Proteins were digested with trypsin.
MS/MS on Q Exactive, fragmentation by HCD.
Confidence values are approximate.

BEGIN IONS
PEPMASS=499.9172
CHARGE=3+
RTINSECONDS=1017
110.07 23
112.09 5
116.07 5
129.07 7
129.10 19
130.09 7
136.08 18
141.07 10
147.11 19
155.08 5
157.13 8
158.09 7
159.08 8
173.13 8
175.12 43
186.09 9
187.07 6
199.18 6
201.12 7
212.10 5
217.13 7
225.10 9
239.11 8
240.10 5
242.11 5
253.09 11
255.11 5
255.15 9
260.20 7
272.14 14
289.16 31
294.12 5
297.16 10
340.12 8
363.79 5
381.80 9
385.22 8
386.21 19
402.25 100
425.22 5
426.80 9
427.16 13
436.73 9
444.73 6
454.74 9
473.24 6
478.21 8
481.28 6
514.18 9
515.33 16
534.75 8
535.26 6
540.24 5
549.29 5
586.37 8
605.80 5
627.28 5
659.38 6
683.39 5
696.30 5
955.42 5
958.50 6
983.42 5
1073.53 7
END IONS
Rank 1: ISSHDSSTN(-nh3)ALINR (fair)
Peak labels: 110.07 (imm H); 112.09 (imm R-NH3); 158.09 (y1-NH3); 173.13 (a2); 175.12 (y1); 201.12 (b2); 225.10 (SH internal); 253.09 (HD internal); 272.14 (y2-NH3); 289.16 (y2); 385.22 (y3-NH3); 402.25 (y3); 425.22 (b4); 515.33 (y4); 540.24 (b5); 586.37 (y5); 605.80 (y11^2+); 627.28 (b6); 683.39 (y6); 696.30 (b7-H2O); 955.42 (a10); 958.50 (y9); 983.42 (b10); 1073.53 (y10)